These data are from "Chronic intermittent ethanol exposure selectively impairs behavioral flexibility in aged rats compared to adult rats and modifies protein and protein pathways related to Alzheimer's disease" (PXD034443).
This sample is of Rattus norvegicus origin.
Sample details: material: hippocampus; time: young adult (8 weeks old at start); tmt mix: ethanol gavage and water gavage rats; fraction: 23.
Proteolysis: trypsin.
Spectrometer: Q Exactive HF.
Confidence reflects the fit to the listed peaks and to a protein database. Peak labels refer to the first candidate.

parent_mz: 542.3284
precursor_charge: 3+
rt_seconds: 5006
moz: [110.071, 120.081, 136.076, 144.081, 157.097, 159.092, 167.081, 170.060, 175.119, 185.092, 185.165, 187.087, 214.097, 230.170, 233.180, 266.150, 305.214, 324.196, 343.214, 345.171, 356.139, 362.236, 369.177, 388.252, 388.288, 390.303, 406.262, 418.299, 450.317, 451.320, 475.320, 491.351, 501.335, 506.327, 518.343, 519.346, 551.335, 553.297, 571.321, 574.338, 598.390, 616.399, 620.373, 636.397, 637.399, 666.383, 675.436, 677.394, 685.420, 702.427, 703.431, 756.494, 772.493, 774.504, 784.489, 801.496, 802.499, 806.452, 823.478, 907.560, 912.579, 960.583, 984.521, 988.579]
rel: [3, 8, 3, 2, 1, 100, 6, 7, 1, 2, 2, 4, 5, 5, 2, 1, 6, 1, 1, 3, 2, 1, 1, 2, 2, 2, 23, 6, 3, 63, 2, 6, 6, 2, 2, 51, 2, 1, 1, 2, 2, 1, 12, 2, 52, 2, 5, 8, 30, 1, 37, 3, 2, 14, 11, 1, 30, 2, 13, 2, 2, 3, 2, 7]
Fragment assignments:
int(PS-CO) 157.097
imm. W 159.092
int(PS-H2O) 167.081
int(PS) 185.092
tag ion 305.214
b1 406.262
y1 451.320
a2 491.351
b2-H2O 501.335
b2 519.346
b3-H2O 598.390
b3 616.399
y2-NH3 620.373
y2 637.399
a4 675.436
b4-H2O 685.420
b4 703.431
a5 774.504
b5-H2O 784.489
b5 802.499
y3-NH3 806.452
y3 823.478
a6 960.583
b6 988.579
Putative peptide: [TMTpro]-TIPSVWWK[TMTpro] (0.99)
Modified residues: a TMTpro tag on the N-terminus and a TMTpro tag on K8
Formula: C67[13C]14H123N13[15N]4O17
Error: -0.0 ppm
Cleavages seen: 7 of 7
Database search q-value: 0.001
Measured neutral mass: 1623.963 Da